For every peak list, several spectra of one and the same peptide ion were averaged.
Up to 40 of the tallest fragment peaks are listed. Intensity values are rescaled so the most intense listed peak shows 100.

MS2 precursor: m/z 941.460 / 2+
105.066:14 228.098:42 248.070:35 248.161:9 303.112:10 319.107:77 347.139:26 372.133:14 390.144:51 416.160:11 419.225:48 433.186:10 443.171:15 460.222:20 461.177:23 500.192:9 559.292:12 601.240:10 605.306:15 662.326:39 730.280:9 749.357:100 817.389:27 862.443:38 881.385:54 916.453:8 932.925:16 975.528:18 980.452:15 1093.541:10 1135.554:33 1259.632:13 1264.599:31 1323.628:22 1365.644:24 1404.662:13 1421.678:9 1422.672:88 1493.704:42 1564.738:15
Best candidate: M[Oxidation]AQLVTELVPTM[Oxidation]DM[Oxidation]VR
Match confidence: good
Lower-ranked matches: -
Chemical formula: C78H136N20O27S3; Calculated mass: 1880.9046 Da; Protein: Glutamate-1-semialdehyde 2,1-aminomutase (hemL, P23893); Position in protein: 95-110; Taxon: Escherichia coli; Stretches of unproven order: M1-Q3, T6-E7, P10-R16
Assigned peaks: b3 (347.14) | b4 (460.22) | PTM[Oxidation]D internal (461.18) | b5 (559.29) | y11(2+) (662.33) | y7-64 (817.39) | y7 (881.39) | y8-64 (916.45) | y8 (980.45) | y9 (1093.54) | y11-64 (1259.63) | y11 (1323.63)

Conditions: Sample species: Escherichia coli. Fragmentation mode: HCD.